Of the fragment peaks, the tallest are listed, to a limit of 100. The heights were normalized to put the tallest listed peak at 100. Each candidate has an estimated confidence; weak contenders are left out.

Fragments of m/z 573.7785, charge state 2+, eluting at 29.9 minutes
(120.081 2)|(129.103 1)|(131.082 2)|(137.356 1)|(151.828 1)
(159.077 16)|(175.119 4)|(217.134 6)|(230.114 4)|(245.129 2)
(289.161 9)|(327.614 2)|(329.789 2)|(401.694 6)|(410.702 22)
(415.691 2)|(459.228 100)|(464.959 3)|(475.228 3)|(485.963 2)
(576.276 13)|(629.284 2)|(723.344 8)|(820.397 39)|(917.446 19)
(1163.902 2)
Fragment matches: 120.081 = imm(F), 131.082 = a2+, 159.077 = b2+, 175.119 = y1+, 217.134 = internal PF-CO, 230.114 = b3+, 245.129 = internal PF, 289.161 = y2+, 401.694 = y7-H2O++, 410.702 = y7++, 459.228 = y8++, 475.228 = y4+, 576.276 = y5+, 723.344 = y6+, 820.397 = y7+, 917.446 = y8+
ID: TGAPPFTGENR
Est. probability: 99%
Competing matches: none found
PTMs: none | Chemical formula: C49H75N15O17 | Precursor mass error: -3.6 ppm | Cleavages seen: 8 of 10 | Species: Homo sapiens | Observed mass: 1145.542 Da | Order taken from the database: T1-G2, G8-E9

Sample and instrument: The biological source of the sample is Homo sapiens. Fragmented by HCD.